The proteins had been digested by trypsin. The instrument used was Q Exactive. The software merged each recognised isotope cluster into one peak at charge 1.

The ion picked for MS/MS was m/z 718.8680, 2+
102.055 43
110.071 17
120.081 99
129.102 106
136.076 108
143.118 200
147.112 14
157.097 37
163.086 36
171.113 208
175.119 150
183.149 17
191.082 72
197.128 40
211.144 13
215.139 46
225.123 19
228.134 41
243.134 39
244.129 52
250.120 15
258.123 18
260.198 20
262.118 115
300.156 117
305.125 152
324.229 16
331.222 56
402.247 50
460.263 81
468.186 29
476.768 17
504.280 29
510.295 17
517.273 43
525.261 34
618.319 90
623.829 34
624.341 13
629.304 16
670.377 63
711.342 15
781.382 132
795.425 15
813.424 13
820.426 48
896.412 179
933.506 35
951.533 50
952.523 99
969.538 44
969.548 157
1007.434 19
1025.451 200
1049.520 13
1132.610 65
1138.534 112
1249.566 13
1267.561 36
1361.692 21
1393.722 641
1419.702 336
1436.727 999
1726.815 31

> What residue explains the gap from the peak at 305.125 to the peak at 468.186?
Gap of 163.061 observed, consistent with residue mass 163.063 for tyrosine (Y).

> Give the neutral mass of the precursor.
Using (m/z − 1.00728) × 2, the mass is 1435.721 Da.

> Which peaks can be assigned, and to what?
175.119 → y1 +R
331.222 → y2 +R
460.263 → y3 +E
969.548 → y8
1132.610 → y9 +Y
623.829 → y10(2+) +N
191.082 → b1 +[Carbamyl]-F
305.125 → b2 +N
468.186 → b3 +Y
629.304 → y5-NH3
951.533 → y8-H2O
952.523 → y8-NH3
476.768 → y8-NH3(2+)
163.086 → a1
1436.727 → p
300.156 → internal-IAD
324.229 → internal-PII
510.295 → internal-PIIAD
102.055 → immonium E
120.081 → immonium F
136.076 → immonium Y

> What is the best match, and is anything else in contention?
[Carbamyl]-FNYPIIADERR - 90%

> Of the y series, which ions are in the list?
y1, y2, y3, y8, y9 and y10.

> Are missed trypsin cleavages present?
The enzyme failed to cut after R10, giving a count of 1.

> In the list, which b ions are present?
b1, b2 and b3.

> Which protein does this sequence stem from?
Thioredoxin domain-containing protein (NEMVEDRAFT_v1g234225, A7RMT9), residues 97 to 107.